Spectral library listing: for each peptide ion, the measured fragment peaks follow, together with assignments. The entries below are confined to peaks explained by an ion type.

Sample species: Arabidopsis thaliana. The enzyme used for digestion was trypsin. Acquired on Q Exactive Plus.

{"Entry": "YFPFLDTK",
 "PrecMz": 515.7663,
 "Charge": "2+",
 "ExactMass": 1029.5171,
 "x": [74.061, 84.081, 86.097, 120.081, 129.102, 130.086, 136.076, 147.113, 201.123, 217.133, 229.118, 230.150, 245.128, 248.160, 283.144, 311.141, 358.215, 360.699, 363.187, 473.239, 476.273, 623.339, 720.393],
 "I": [9, 23, 100, 82, 23, 8, 94, 13, 13, 11, 7, 4, 17, 28, 68, 8, 4, 10, 12, 23, 17, 12, 46],
 "annotation": ["T immonium", "K-NH3 immonium", "L/I immonium", "F immonium", "y1-H2O", "y1-NH3", "Y immonium", "y1", "LD-CO internal", "FP-CO internal", "LD internal", "y2-H2O", "FP internal", "y2", "a2", "b2", "PFL internal", "y6(2+)", "y3", "PFLD internal", "y4", "y5", "y6"]}
Estimated probability: 0.99